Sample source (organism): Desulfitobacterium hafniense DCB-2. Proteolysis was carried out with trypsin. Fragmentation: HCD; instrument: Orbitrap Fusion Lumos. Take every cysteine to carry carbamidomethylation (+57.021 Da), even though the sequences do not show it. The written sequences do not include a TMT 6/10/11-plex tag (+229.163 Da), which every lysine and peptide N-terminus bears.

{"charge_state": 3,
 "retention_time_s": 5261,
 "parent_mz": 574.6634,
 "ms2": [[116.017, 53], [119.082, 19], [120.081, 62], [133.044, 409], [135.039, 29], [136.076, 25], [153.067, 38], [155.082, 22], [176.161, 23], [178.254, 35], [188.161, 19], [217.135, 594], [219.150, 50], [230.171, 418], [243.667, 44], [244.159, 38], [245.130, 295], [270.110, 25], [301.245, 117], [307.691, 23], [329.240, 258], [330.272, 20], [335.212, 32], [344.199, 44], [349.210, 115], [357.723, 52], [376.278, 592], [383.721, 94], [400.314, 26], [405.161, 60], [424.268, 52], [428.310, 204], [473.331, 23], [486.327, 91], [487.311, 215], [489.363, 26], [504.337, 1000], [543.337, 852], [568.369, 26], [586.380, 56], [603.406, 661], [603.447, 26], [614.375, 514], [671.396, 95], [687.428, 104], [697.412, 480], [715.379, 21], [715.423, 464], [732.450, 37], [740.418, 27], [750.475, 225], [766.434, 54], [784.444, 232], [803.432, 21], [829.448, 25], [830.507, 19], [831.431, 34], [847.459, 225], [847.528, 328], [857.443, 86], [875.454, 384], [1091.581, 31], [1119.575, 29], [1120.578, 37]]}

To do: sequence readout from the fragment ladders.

At charge 3+, a precursor m/z of 574.6634 gives a neutral mass of 1720.968 Da.

y ladder from the C-terminus, baseline water + proton = 19.018:
y1 376.278: +357.260 = K(+229.16)
y2 504.337: +128.059 = Q
y3 603.406: +99.069 = V
y4 750.475: +147.069 = F
y5 847.528: +97.053 = P
From the last y ion up to MH+: 874.45 = residues left unassigned

The b ions, taken from the N-terminus, build up from a proton (1.007):
b1 329.240: +328.233 = V with the terminal +229.16
b2 428.310: +99.070 = V
b3 543.337: +115.027 = D
b4 614.375: +71.038 = A
b5 715.423: +101.048 = T
b6 875.454: +160.031 = C(+57.02)
b8 1119.575: +244.121 = a gap that could be F + P, or L/I + M
Step from the last b ion to MH+ less water: 584.39 = residues left unassigned

Peptide match VVDATCPFVQK; calc. mass 1720.959 Da.

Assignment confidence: 0.99
Fragment ions: 504.337 is y2+, 543.337 is b3+, 603.406 is y3+, 217.135 is internal-PF-CO, 376.278 is y1+, 614.375 is b4+, 697.412 is b5-H2O+, 715.423 is b5+, 230.171 is cleaved tag, 133.044 is immonium C(cam), 875.454 is b6+, 847.528 is y5+, 245.130 is internal-PF, 329.240 is b1+, 847.459 is a6+, 750.475 is y4+, 487.311 is y2-NH3+, 428.310 is b2+, 301.245 is a1+, 687.428 is a5+, 486.327 is y2-H2O+, 857.443 is b6-H2O+, 120.081 is immonium F, 405.161 is internal-CPF, 586.380 is y3-NH3+, 424.268 is y5++, 344.199 is internal-PFV, 244.159 is y2-NH3++, 1120.578 is b8+ isotope, 1091.581 is y7-NH3+, 1119.575 is b8+, 400.314 is a2+, 830.507 is y5-NH3+